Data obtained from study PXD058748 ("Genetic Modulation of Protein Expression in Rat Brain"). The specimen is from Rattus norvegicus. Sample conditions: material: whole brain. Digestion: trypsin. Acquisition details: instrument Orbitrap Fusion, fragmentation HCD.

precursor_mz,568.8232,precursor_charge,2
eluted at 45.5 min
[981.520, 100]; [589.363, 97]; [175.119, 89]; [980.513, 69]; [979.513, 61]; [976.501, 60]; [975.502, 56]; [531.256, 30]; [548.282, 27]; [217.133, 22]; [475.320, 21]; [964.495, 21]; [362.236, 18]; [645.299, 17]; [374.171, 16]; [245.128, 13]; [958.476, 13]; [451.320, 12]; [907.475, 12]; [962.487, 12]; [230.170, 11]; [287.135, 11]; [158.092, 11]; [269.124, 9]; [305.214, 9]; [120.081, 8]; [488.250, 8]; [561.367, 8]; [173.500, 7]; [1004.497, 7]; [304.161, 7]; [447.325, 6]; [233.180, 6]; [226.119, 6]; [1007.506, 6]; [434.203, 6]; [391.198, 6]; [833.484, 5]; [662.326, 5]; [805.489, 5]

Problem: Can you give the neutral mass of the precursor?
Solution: 1135.632 Da, the result of (m/z minus 1.00728) times 2.

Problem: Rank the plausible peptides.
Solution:
1) [+304.2071]-GLNPFER, strong

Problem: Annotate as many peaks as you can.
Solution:
120.081  Imm-F
158.092  y1-NH3
175.119  y1
217.133  int(PF-CO)
245.128  int(PF)
287.135  y2-NH3
304.161  y2
305.214  whole tag
362.236  b1
374.171  int(PFE)
434.203  y3-NH3
447.325  a2
475.320  b2
531.256  y4-NH3
548.282  y4
561.367  a3
589.363  b3
645.299  y5-NH3
662.326  y5
805.489  a5
833.484  b5

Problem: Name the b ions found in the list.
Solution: b1, b2, b3 and b5.

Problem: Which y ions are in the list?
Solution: y1, y2, y4 and y5.

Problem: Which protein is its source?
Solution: Glutamate receptor ionotropic, delta-2 (Grid2, Q63226), residues 695 to 701.

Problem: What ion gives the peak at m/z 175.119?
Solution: The ion y1 gives the peak at m/z 175.119; it corresponds to the last residue (R), charge 1+.